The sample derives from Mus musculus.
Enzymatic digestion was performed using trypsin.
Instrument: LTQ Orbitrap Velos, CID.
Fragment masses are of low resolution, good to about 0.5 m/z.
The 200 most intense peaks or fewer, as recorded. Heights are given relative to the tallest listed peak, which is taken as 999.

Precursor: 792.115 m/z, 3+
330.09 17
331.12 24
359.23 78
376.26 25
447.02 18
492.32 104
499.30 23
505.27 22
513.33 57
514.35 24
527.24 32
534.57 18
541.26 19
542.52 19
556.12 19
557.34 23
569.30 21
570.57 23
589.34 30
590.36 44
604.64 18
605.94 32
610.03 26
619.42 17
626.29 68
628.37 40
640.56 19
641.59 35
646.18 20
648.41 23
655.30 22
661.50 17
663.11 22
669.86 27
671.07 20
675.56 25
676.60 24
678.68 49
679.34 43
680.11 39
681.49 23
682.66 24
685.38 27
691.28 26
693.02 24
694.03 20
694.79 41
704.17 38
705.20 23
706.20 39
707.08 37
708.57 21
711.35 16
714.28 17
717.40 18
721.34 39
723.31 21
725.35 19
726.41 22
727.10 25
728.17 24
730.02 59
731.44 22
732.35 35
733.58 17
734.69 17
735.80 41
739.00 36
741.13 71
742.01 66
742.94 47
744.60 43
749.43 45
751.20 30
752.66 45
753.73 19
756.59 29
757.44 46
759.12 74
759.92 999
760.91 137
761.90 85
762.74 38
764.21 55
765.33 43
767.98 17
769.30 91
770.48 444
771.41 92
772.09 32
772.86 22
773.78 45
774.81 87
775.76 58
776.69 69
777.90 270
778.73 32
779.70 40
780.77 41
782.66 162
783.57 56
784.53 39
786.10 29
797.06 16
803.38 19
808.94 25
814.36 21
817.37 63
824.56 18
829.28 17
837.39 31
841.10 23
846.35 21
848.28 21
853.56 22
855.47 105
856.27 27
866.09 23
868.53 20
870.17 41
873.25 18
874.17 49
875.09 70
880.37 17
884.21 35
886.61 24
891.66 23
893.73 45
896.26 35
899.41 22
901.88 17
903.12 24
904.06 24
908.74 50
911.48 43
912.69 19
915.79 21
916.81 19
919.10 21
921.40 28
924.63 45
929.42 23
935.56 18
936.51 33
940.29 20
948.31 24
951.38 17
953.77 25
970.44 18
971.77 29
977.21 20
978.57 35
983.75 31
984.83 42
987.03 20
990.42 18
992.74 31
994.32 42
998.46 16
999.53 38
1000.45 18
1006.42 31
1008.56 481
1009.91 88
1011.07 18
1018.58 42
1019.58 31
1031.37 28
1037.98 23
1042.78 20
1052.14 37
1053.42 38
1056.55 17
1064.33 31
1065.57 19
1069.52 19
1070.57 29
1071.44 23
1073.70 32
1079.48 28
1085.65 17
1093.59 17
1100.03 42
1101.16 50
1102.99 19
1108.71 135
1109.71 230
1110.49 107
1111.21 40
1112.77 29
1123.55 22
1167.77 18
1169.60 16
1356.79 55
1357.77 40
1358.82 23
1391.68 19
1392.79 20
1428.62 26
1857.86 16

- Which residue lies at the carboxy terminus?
  R (arginine).

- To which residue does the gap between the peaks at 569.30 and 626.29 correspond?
  The residue mass of glycine (G) is 57.02, which matches the gap of 56.99.

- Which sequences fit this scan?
  [TMT6plex]-EPATINYPFEK[TMT6plex]GPLSPR (high)

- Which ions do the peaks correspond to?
  y16++ or b14++ at 1008.56, b6 at 855.47, y7++ at 492.32, y6 at 626.29, y10 at 1356.79, b7 at 1018.58, b4 at 628.37, y10 13C at 1357.77, b3 at 527.24, b7 13C at 1019.58, a3 at 499.30, y5 at 569.30, b10 13C at 1392.79, b10 at 1391.68

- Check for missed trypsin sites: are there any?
  1: after K11.